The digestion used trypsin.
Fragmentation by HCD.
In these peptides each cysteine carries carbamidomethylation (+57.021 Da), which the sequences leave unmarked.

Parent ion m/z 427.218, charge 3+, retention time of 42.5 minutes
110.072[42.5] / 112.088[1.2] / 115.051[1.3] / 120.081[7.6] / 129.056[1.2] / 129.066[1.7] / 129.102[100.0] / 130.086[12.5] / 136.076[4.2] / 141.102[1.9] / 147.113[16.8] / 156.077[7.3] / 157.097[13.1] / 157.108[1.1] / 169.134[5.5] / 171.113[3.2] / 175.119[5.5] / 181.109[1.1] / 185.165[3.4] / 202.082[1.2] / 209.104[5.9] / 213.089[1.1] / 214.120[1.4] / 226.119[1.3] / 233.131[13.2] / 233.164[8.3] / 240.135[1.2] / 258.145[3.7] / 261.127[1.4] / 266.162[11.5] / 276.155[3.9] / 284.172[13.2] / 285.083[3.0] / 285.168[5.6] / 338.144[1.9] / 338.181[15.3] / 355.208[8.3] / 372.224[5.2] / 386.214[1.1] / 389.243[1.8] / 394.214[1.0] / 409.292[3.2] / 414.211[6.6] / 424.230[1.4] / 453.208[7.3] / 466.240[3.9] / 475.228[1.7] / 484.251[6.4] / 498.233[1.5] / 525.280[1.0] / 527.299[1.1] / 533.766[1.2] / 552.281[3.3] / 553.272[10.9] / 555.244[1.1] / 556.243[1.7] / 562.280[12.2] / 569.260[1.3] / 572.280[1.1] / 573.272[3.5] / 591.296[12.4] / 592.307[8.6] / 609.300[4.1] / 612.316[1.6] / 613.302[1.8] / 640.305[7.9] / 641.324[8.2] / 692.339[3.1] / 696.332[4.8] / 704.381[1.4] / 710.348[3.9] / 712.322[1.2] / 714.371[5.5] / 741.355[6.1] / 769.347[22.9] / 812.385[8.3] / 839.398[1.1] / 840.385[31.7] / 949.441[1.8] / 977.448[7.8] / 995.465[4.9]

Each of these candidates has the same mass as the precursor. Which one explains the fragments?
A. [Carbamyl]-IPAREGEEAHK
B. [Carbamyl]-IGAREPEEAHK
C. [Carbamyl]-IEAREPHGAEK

B fits best.

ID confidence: very strong, 99%
Assigned peaks: 110.072: imm H; 112.088: imm R-NH3; 129.066: internal-GA; 129.102: a(1); 130.086: y(1)-NH3; 147.113: y(1); 157.097: b(1); 181.109: internal-AH-CO; 209.104: internal-AH; 214.120: b(2); 266.162: y(2)-H2O; 284.172: y(2); 285.168: internal-GAR; 338.144: internal-EAH; 338.181: y(3)-NH3; 355.208: y(3); 414.211: internal-GARE; 424.230: b(4)-NH3; 466.240: y(4)-H2O; 484.251: y(4); 533.766: y(9)(2+); 552.281: b(5)-H2O; 553.272: b(5)-NH3; 562.280: y(10)(2+); 613.302: y(5); 692.339: y(6)-H2O; 710.348: y(6); 839.398: y(7)